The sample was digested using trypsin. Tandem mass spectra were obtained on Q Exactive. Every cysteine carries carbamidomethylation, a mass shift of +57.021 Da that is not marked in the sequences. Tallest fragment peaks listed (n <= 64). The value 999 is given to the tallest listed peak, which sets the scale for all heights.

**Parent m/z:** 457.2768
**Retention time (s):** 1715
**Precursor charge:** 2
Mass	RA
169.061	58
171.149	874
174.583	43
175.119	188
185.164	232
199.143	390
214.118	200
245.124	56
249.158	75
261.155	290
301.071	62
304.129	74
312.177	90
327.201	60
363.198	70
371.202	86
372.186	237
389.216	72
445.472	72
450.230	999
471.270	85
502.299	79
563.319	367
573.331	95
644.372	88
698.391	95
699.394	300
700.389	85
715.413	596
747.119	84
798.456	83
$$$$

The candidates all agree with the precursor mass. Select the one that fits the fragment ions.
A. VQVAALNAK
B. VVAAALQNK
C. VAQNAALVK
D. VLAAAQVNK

Answer: B
How many b and y ions match? 1 for A, 7 for B, 0 for C and 1 for D.

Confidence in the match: 99%
Ions assigned: 171.149 (a2), 199.143 (b2), 214.118 (internal-AAA), 261.155 (y2), 327.201 (internal-AAAL), 371.202 (y3-H2O), 372.186 (y3-NH3), 389.216 (y3), 502.299 (y4), 573.331 (y5), 644.372 (y6), 698.391 (y7-NH3), 715.413 (y7)